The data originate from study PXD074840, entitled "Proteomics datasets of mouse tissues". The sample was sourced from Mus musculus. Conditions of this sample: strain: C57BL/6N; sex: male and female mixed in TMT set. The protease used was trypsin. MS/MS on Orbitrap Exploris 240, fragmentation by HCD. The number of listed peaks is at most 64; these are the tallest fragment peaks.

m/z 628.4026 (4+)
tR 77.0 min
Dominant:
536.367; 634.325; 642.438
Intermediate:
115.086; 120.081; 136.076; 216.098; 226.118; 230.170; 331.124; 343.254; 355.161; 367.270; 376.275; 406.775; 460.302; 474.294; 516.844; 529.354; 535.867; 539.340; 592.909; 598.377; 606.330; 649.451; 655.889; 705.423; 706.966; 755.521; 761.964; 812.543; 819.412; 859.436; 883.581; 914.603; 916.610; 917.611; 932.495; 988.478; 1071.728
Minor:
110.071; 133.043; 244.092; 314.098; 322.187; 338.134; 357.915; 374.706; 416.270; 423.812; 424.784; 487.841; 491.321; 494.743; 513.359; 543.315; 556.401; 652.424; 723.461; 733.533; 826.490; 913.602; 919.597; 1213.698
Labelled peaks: y1+ +K[TMT6plex] 376.275, y2+ +K[TMT6plex] 733.533, y2++ 367.270, y3++ +L 423.812, y4++ +Q 487.841, y5+ +P 1071.728, y5++ 536.367, y5+++ 357.915, y6++ +I 592.909, y7++ +L 649.451, y8++ +D 706.966, b2+ +[TMT6plex]-VS 416.270, b3+ +I 529.354, b4+ +L 642.438, b5+ +I 755.521, b6+ +G 812.543, b7+ +A 883.581, b10+ +SQD 1213.698, internal SQ 216.098, internal PQ 226.118, internal QD 244.092, internal SQD 331.124, cleaved tag 230.170
Rank 1: [TMT6plex]-VSILIGASQDLIPQLK[TMT6plex]K[TMT6plex]
ID confidence: confident, 99%
Could also be: none
PTMs: a TMT 6/10/11-plex tag on the N-terminus, a TMT 6/10/11-plex tag on K16 and a TMT 6/10/11-plex tag on K17
Calculated mass: 2509.5816 Da
Precursor mass error: -0.1 ppm
Explained intensity: 50%
Backbone bonds with an ion: 14 of 16
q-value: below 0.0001
Source protein: Catechol O-methyltransferase (Comt, O88587)
Residues: 155-171
Organism: Mus musculus
Probable second peptide in the scan: [TMT6plex]-LMC[Carbamidomethyl]PQEIVDYIADK[TMT6plex]K[TMT6plex]/4 at m/z 628.35, with b2+ 474.294, b3+ 634.325, b5+ 859.436, y4+ 919.597, b6+ 988.478